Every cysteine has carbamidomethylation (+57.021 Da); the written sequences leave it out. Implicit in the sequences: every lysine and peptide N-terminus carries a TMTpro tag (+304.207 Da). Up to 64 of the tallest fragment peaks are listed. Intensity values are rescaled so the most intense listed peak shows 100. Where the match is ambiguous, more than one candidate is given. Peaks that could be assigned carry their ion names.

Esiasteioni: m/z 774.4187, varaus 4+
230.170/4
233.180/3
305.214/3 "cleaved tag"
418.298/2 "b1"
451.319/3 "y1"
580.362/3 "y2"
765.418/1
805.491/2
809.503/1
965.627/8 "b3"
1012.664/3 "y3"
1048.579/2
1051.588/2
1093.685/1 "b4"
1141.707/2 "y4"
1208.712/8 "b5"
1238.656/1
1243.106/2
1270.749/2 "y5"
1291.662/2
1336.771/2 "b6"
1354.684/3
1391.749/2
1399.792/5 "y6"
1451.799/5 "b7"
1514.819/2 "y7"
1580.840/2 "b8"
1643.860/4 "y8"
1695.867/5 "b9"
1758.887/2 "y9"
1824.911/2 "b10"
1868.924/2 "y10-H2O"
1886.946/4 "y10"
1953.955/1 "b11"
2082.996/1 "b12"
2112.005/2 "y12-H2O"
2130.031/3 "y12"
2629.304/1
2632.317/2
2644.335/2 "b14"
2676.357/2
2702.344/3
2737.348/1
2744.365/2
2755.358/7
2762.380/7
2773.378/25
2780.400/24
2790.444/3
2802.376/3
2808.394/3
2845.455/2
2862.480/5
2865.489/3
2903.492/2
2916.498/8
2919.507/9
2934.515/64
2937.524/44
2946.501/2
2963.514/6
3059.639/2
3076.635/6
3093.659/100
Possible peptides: {"LKDQDQDEDEEEKEK": "99%"}
Modified residues: only the fixed ones
Molecular formula: C107[13C]28H220N24[15N]8O48
Monoisotopic mass: 3093.6460 Da
Matched intensity: 18%
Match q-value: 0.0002
Protein match: General transcription factor IIF subunit 1 (Gtf2f1, Q6AY96)
Position in protein: 182-196
Neutral mass: 3093.646 Da
Residues the ladder does not order: K2-D3

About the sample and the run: Organism(s): Rattus norvegicus. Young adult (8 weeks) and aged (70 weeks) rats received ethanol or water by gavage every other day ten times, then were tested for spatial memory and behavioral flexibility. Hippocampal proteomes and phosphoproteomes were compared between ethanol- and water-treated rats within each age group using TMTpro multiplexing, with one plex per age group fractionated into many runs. Recorded for this sample: material: hippocampus; time: aged (70 weeks old at start); tmt mix: ethanol gavage and water gavage rats; fraction: 21. Proteolytic enzyme: trypsin. Note that the instrument was Q Exactive HF.